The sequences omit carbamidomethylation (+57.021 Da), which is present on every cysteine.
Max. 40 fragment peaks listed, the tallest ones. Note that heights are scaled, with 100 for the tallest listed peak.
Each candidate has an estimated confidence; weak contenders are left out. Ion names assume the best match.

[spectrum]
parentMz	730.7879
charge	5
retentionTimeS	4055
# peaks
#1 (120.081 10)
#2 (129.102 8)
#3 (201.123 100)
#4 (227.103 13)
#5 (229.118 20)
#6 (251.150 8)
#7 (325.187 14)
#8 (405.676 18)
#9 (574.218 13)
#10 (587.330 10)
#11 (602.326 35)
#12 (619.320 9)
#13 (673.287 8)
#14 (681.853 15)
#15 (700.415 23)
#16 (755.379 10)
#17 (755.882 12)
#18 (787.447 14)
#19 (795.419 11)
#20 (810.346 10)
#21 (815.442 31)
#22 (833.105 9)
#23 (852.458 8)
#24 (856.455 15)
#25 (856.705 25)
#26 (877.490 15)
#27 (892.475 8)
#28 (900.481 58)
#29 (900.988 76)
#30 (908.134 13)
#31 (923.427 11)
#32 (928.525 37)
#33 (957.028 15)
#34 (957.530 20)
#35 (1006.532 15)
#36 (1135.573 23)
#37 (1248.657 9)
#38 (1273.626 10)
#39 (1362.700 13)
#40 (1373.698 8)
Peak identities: {"602.326": "y5", "877.490": "y7 +FK", "1006.532": "y8 +E", "1135.573": "y9 +E", "1248.657": "y10 +I", "1362.700": "y11 +N", "681.853": "y11^2+", "795.419": "y13^2+ +NL", "900.481": "y15^2+ +PL", "957.028": "y16^2+ +L", "908.134": "y23^3+", "229.118": "b2 +DL", "619.320": "b5 +FSR", "815.442": "b7 +PV", "928.525": "b8 +L", "201.123": "a2", "787.447": "a7", "227.103": "PE internal", "251.150": "HL internal", "325.187": "PLN internal", "574.218": "PEMTD internal", "673.287": "PEMTDV internal", "120.081": "immonium F", "900.988": "y15^2+ M+1", "957.530": "y16^2+ M+1"}
Proposed peptide: DLFSRPVLPEMTDVHLPLNLNIEEFKGEQLR
Chance of being right: 0.90
PTMs: none; Formula: C164H261N43O49S; Theoretical neutral mass: 3648.8974 Da; Mass error: +1.6 ppm; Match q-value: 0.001; Protein: Translocation and assembly module subunit TamB (tamB, P39321); Position in protein: 214-244; Order not fixed by the main ion series: D1-L2, F3-R5, P6-V7, P9-H15, P17-L18, N19-L20, F25-K26, G27-R31

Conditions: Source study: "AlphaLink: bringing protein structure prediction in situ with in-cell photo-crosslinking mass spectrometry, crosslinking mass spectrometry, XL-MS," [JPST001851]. The origin of the sample is Escherichia coli. Photo-leucine labelled E. coli UV-crosslinked in cells; membrane enrichment, SDS-PAGE in-gel trypsin digestion, SCX then SEC fractionation; C18 nanoLC on Orbitrap Fusion Lumos, DDA, decision-tree HCD, Orbitrap MS2. Proteolysis was carried out with trypsin. The spectra were recorded on Orbitrap Fusion Lumos.